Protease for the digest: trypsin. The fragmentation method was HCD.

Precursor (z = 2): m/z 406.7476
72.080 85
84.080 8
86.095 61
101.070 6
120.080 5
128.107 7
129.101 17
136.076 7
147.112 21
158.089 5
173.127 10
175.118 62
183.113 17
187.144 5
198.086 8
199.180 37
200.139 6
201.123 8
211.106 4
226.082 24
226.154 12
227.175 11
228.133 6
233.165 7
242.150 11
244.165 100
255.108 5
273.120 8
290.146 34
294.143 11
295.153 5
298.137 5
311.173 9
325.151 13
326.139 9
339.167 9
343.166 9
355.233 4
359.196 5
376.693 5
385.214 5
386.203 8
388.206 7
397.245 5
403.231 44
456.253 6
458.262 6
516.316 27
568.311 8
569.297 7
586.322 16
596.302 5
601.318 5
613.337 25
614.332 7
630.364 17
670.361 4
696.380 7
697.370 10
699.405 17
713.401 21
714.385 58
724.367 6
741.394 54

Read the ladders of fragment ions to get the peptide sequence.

From precursor m/z 406.7476 and charge 2+, the neutral mass comes to 811.481 Da.

y ladder, read from the C-terminal end, beginning with water plus a proton (19.018):
y1 147.112: +128.094 = K
y2 244.165: +97.053 = P
y3 359.196: +115.031 = D
y4 458.262: +99.066 = V
y5 586.322: +128.060 = Q
y6 699.405: +113.083 = L/I
Final y -> MH+: 113.08 = L/I

b series, read from the N-terminus, starting from a proton (1.007):
b2 227.175: +226.168 = perhaps L/I + L/I
b3 355.233: +128.058 = Q

Matched to ILQVDPK, 811.480 Da calc. These steps cannot tell L from I.

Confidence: 99%
Annotated peaks: 72.080 imm(V), 84.080 imm(K-17), 86.095 imm(L/I), 101.070 imm(Q), 129.101 y1-18, 147.112 y1, 199.180 a2, 226.154 y2-18, 227.175 b2, 244.165 y2, 355.233 b3, 359.196 y3, 458.262 y4, 568.311 y5-18, 569.297 y5-17, 586.322 y5, 699.405 y6